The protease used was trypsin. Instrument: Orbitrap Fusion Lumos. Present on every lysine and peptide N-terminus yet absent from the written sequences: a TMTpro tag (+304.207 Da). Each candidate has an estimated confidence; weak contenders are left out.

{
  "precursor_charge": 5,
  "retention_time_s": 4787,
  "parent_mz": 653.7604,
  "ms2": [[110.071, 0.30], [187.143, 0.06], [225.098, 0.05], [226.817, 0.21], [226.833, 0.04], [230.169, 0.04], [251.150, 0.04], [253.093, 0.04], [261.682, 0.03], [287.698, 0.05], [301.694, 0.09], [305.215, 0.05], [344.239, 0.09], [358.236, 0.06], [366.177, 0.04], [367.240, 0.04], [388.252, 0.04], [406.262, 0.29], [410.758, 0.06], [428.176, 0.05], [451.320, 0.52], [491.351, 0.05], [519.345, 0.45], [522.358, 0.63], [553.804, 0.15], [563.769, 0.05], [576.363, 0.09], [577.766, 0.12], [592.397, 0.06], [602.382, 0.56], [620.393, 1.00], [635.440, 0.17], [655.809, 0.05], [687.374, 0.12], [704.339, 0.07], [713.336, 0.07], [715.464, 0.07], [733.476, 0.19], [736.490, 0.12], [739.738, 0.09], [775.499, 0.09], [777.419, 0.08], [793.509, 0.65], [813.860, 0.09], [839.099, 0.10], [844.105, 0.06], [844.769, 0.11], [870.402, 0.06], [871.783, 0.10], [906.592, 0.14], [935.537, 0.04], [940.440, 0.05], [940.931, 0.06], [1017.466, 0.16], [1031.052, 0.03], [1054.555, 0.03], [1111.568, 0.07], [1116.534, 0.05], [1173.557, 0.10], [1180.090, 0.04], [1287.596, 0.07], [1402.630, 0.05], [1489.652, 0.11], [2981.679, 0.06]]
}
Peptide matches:
1. TLTISDNGVGMTRDEVIDHLGTIAK - 99%
Modifications: only the fixed ones; Elemental formula: C128[13C]14H240N34[15N]4O46S; Calculated monoisotopic mass: 3263.7681 Da; Matched intensity: 69%; Bonds covered: 13 of 24; Precursor neutral mass: 3263.766 Da; Order taken from the database: S5-D6, N7-V9, G10-D18
Matched peaks: y1 (451.320), y2 (522.358), y2++ (261.682), y3 (635.440), y4 (736.490), y5 (793.509), y6 (906.592), y16+++ (687.374), y19+++ (777.419), y21+++ (844.769), b1 (406.262), b2 (519.345), b3 (620.393), b4 (733.476), b6 (935.537), b18++ (1111.568), b19++ (1180.090), y5-H2O (775.499), y5-H2O++ (388.252), b3-H2O (602.382), b4-H2O (715.464), a2 (491.351), a3 (592.397), internal DH-CO (225.098), internal HL (251.150), internal DH (253.093), internal IDH (366.177), imm(H) (110.071), intact tag (305.215)